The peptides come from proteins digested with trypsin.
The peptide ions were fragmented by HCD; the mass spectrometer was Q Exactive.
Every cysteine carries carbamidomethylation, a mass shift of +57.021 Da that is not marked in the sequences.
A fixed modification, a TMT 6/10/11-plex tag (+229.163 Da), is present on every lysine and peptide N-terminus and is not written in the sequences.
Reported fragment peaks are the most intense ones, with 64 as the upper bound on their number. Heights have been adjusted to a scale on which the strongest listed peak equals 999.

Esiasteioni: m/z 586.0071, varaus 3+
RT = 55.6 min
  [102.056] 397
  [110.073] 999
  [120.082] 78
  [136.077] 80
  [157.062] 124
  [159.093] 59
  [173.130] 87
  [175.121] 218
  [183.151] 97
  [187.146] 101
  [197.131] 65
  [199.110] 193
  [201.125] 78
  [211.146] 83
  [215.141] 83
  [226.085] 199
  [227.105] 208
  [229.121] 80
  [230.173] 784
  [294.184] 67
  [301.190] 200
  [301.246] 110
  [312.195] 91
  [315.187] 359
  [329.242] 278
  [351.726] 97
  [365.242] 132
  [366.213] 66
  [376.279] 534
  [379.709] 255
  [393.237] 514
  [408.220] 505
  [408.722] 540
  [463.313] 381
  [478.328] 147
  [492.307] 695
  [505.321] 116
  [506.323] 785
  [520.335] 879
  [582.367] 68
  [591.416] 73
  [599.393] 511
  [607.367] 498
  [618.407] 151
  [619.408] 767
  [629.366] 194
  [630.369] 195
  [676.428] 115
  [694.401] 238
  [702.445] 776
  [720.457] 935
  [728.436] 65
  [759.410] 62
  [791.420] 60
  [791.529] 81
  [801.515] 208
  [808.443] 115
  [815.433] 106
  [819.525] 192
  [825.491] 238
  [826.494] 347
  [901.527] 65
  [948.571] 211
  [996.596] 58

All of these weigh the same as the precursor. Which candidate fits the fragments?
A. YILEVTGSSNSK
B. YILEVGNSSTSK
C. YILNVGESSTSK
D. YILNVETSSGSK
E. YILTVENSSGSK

E, which is YILTVENSSGSK. Matched b and y ions stand at 7 for A, 5 for B, 5 for C, 8 for D and 12 for E.

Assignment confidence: near certain
Annotated peaks:
m/z 720.457: b4
m/z 520.335: y3
m/z 506.323: b2
m/z 230.173: cleaved tag
m/z 702.445: b4-H2O
m/z 619.408: b3
m/z 376.279: y1
m/z 393.237: b1
m/z 607.367: y4
m/z 102.056: imm(E)
m/z 463.313: y2
m/z 694.401: y5
m/z 948.571: b6
m/z 801.515: b5-H2O
m/z 819.525: b5
m/z 478.328: a2
m/z 365.242: a1
m/z 808.443: y6
m/z 187.146: internal LT-CO
m/z 173.130: internal TV-CO
m/z 215.141: internal LT
m/z 791.529: a5
m/z 136.077: imm(Y)
m/z 229.121: internal VE
m/z 201.125: internal TV
m/z 591.416: a3
m/z 197.131: internal LT-H2O
m/z 791.420: y6-NH3